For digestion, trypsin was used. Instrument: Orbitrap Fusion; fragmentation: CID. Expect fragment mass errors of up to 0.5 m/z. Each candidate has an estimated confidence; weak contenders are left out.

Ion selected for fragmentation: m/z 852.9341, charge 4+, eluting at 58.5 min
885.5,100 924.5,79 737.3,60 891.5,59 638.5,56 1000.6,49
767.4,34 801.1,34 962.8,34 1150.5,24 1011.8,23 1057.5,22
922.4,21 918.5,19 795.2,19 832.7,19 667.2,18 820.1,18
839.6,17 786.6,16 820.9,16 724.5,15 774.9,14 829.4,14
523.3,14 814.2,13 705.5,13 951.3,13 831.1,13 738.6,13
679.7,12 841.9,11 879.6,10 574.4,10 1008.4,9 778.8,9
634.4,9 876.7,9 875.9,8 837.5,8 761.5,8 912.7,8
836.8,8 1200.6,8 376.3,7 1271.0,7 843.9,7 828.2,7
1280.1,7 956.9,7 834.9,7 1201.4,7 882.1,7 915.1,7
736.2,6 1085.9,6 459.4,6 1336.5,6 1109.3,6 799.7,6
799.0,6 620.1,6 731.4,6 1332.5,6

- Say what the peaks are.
  376.3: y1 +K[+229.1629]
523.3: y2 +M[+15.9949]
638.5: y3 +D
737.3: y4 +V
1008.4: y7 +GTL
876.7: y14++
778.8: b9++
829.4: b10++ +T
922.4: b11++ +W
1000.6: b13++ +GV
1057.5: b14++ +N
1085.9: b15++ +G
724.5: b15+++
1150.5: b16++ +E
801.1: b17+++ +T
1280.1: b19++ +GT
1336.5: b20++ +L
891.5: b20+++
924.5: b21+++ +V
962.8: b22+++ +D
1271.0: b19-H2O++
767.4: a3
634.4: b7++ or b12+++
951.3: b12++ or y6

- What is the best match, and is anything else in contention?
  #1 [+229.1629]-AK[+229.1629]HTQENC[+57.0215]ETWGVNGETGTLVDM[+15.9949]K[+229.1629]	secure

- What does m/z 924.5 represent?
  m/z 924.5: b21+++, the first 21 residues (AKHTQENCETWGVNGETGTLV), charge 3+.

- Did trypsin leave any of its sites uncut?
  1: after K2.

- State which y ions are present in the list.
  y1, y2, y3, y4, y7 and y14.

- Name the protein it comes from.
  T-complex protein 1 subunit gamma (CCT3, P49368), residues 468 to 491.